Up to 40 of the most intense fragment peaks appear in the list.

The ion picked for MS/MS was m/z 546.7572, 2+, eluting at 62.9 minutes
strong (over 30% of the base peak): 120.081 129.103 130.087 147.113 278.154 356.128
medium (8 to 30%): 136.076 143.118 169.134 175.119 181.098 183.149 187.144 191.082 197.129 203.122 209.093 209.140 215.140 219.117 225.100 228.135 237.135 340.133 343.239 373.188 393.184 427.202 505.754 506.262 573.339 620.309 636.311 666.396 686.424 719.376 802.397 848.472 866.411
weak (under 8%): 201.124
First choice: EPM(+15.99)VNLDMK (confidence 99%)
Calculated mass: 1091.4991 Da | Mass error: +0.7 ppm | Intensity explained: 46% | Bond coverage: 7 of 8 | Observed mass: 1091.500 Da | Order not shown by the fragments: E1-P2
Labelled peaks: y1-H2O = 129.10 | y1-NH3 = 130.09 | y1 = 147.11 | b2-H2O = 209.09 | y2 = 278.15 | b3-H2O = 356.13 | y3 = 393.18 | y4 = 506.26 | y5 = 620.31 | y6 = 719.38 | y7 = 866.41

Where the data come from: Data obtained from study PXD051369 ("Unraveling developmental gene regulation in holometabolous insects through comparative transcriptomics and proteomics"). The sample was obtained from Bombyx mori. Conditions of this sample: material: whole animal; time: pupa, day 3 post-pupation; stage: pupa. Proteins were digested with trypsin. Run on Orbitrap Exploris 480, fragmented with HCD.